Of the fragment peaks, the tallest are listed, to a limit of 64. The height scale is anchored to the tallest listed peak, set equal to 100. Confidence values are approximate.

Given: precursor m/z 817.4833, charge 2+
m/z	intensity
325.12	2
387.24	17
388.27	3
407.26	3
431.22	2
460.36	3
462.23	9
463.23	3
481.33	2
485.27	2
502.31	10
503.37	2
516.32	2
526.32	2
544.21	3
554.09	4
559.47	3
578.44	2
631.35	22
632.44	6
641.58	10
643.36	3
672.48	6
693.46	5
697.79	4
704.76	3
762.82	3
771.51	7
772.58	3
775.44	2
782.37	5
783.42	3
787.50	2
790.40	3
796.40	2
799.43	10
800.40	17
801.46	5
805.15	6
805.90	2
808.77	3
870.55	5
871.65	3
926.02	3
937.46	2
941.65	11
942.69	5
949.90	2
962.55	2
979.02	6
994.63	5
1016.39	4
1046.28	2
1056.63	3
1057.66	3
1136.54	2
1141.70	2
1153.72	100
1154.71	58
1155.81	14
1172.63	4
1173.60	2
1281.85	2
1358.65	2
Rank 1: [Gln->pyro-Glu]-QAGLKPDAVVLVATIR (99%)
Modifications: cyclisation to pyroglutamate on the N-terminus
Formula: C74H128N20O21
Calculated monoisotopic mass: 1632.9563 Da
Error: -2.6 ppm
Intensity explained: 54%
Bonds covered: 9 of 15
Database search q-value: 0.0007
Protein's organism: Butyrivibrio fibrisolvens
Observed mass: 1632.952 Da
Order taken from the database: Q1-L4, A13-R16
Ions assigned: 1153.72 is y_11; 1154.71 is y_11+i; 941.65 is y_9; 641.58 is y_12²⁺; 462.23 is y_9-H2O²⁺; 771.51 is y_7; 672.48 is y_6; 693.46 is b_7; 870.55 is y_8; 942.69 is y_9+i; 871.65 is y_8+i; 559.47 is y_5; 772.58 is y_7+i; 460.36 is y_4; 1057.66 is b_11-H2O; 1056.63 is y_10; 1281.85 is y_12; 962.55 is b_10; 481.33 is b_5

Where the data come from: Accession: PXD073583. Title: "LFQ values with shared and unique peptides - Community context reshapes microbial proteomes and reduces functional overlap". Experimental condition: medium: YCFA medium. Protein cleavage by trypsin. Note that fragmentation was by CID. Low-resolution MS/MS; allow 0.5 m/z on fragment masses.